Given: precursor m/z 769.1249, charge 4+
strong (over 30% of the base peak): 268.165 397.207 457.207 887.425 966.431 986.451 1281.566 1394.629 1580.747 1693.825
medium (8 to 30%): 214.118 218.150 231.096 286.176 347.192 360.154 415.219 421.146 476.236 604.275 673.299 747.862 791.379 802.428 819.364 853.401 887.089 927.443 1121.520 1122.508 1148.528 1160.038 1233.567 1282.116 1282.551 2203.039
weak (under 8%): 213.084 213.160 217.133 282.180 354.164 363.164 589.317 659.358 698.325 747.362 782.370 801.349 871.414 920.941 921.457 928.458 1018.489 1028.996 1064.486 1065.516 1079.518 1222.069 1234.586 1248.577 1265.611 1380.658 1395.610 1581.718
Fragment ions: 218.150 y2 | 347.192 y3 | 476.236 y4 | 589.317 y5 | 927.443 y8 | 1121.520 y10 | 1281.566 y11 | 1394.629 y12 | 747.362 y13++ | 1693.825 y15 | 920.941 y16++ | 2203.039 y19 | 887.089 y23+++ | 286.176 b3 | 415.219 b4 | 871.414 b8 | 1018.489 b9 | 1233.567 b11 | 1380.658 b12 | 1580.747 b14 | 782.370 y14-NH3++ | 268.165 b3-H2O | 397.207 b4-H2O | 853.401 b8-H2O | 1065.516 b19-NH3++ | 1234.586 b22-NH3++ | 213.160 internal VI | 231.096 internal TE | 360.154 internal PFD | 363.164 internal FSQ | 457.207 internal PPFD | 604.275 internal PPFDF
Proposed peptides:
1. ALTEPPFDFSQFLSVIC[Carbamidomethyl]GHSNHLEEAK [99%]
Modified residues: carbamidomethylation on C17 | Molecular formula: C138H205N35O43S | Monoisotopic mass: 3072.4651 Da | Cleavages seen: 15 of 26 | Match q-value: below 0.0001 | Protein's organism: Sordaria macrospora | Neutral mass: 3072.470 Da | Stretches of unproven order: A1-T3, P5-D8, S10-Q11, L13-S14, G18-H19, S20-H22, A26-K27

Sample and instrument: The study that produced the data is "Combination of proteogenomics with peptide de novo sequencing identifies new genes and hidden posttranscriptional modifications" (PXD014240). Sample species: Sordaria macrospora. The digestion used trypsin.